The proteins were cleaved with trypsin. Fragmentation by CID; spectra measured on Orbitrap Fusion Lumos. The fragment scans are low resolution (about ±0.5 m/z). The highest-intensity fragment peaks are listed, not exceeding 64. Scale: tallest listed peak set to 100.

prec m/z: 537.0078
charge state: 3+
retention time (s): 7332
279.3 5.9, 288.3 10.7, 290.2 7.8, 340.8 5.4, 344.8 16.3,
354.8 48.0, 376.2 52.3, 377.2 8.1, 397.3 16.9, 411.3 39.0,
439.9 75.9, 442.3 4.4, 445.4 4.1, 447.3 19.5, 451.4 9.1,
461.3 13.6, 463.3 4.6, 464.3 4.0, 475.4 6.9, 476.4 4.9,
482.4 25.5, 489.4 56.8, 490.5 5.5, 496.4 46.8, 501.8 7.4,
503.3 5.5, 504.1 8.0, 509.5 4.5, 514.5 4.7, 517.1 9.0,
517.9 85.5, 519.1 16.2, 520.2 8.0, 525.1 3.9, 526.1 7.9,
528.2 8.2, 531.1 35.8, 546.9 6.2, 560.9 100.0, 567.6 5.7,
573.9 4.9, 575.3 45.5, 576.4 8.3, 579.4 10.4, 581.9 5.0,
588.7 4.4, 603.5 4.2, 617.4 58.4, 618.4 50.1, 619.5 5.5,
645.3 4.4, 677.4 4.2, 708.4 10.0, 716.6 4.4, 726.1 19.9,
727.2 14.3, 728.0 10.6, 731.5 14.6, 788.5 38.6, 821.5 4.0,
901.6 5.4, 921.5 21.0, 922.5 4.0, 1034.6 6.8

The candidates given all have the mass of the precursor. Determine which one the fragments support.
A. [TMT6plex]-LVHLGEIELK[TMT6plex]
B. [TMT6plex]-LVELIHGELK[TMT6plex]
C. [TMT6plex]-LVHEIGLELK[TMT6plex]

The peptide is [TMT6plex]-LVHEIGLELK[TMT6plex] (C).

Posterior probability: 0.99
Marked peaks: 290.2 b3++, 354.8 b4++, 376.2 y1, 377.2 y1 isotope, 411.3 b5++, 439.9 b6++, 442.3 b2, 451.4 y6++, 489.4 y2, 490.5 y2 isotope, 496.4 b7++, 531.1 parent-H2O+++, 560.9 b8++, 579.4 b3, 617.4 b9++, 618.4 y3, 619.5 y3 isotope, 708.4 b4, 731.5 y4, 788.5 y5, 821.5 b5, 901.6 y6